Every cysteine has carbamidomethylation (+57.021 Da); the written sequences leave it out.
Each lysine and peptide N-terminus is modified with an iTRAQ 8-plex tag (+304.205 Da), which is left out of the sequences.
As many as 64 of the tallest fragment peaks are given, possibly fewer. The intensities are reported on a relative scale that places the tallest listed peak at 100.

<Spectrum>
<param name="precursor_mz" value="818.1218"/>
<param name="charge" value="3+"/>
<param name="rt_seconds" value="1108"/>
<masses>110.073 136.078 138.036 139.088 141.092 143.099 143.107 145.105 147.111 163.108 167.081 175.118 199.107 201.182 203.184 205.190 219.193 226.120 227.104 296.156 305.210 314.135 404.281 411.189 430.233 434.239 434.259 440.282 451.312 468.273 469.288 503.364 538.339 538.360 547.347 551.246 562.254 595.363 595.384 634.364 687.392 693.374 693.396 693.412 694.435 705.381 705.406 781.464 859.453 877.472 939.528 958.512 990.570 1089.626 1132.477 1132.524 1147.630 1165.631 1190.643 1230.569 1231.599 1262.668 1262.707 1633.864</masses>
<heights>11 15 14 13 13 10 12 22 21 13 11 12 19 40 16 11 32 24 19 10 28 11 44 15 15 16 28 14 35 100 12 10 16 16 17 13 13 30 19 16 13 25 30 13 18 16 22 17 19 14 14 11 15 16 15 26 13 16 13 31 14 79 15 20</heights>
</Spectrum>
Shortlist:
#1 YPQPSLVTPPESASVGSK - 99%
Calculated monoisotopic mass: 2451.3471 Da
Precursor error: -1.4 ppm
Intensity explained: 34%
Backbone bonds with an ion: 13 of 17
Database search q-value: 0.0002
Peak labels: 468.273 [b1] | 451.312 [y1] | 595.363 [y3] | 693.396 [b3] | 305.210 [tag ion] | 859.453 [b5-18] | 694.435 [y4] | 781.464 [y5] | 1089.626 [b7] | 1165.631 [y9] | 538.360 [y2] | 1262.707 [y10] | 990.570 [b6] | 136.078 [imm(Y)] | 440.282 [a1] | 877.472 [b5] | 939.528 [y7] | 1147.630 [y9-18] | 314.135 [internal PES]

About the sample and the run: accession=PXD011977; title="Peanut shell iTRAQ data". Sample from Arachis hypogaea. Protease for the digest: trypsin. Tandem mass spectra were obtained on TripleTOF 5600.